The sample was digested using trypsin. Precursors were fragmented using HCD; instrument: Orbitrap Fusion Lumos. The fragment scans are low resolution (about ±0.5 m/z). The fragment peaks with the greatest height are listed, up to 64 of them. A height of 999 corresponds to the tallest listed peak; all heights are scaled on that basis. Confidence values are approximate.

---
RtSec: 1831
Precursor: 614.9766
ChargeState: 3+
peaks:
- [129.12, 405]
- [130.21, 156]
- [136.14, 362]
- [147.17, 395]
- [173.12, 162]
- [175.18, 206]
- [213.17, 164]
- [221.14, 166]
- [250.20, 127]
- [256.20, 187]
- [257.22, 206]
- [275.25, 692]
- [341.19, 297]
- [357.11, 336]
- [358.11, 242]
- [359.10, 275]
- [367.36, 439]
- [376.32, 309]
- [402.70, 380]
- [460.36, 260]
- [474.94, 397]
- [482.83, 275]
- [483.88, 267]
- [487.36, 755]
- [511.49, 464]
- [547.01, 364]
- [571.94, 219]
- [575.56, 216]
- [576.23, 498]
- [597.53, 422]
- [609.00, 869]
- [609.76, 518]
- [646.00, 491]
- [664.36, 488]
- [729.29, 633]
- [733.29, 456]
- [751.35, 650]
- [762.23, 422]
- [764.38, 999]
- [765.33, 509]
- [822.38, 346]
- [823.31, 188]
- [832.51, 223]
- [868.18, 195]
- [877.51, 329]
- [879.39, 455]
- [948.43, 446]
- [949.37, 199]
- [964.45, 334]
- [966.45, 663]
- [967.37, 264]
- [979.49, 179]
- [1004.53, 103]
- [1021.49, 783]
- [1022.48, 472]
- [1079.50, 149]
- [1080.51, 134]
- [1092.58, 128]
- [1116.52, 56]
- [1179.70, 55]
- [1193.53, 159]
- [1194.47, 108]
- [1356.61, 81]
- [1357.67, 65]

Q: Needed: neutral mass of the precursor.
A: The expression (m/z − 1.00728) × 3 evaluates to 1841.908 Da.

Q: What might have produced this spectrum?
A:
* RMATFGSAGSINYPDKK, confident

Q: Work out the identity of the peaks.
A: {"764.38": "y6+", "609.00": "precursor-H2O+++", "1021.49": "y9+", "487.36": "y4+", "275.25": "y2+", "966.45": "b10+", "751.35": "b7+", "765.33": "y6+ iso1", "664.36": "b6+", "1022.48": "y9+ iso1", "511.49": "y9++", "879.39": "b9+", "597.53": "b12++", "129.12": "a1+ or y1-H2O+", "147.17": "y1+", "402.70": "b8-H2O++", "547.01": "y10++", "136.14": "immonium Y", "822.38": "b8+", "964.45": "y8+", "877.51": "y7+", "376.32": "b7++", "341.19": "b3-H2O+ or y9+++", "359.10": "b3+", "482.83": "y8++", "967.37": "b10+ iso1", "460.36": "b4+", "257.22": "y2-H2O+", "823.31": "b8+ iso1", "1193.53": "b12+", "1079.50": "b11+", "1092.58": "y10+", "1194.47": "b12+ iso1", "1004.53": "y9-NH3+", "1356.61": "b13+", "1357.67": "b13+ iso1", "1179.70": "y11+"}

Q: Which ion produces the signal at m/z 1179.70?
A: At m/z 1179.70: y11+, corresponding to the last 11 residues (SAGSINYPDKK), charge 1+.

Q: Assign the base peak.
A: For m/z 764.38, the assignment is y6+: the last 6 residues (NYPDKK), charge 1+.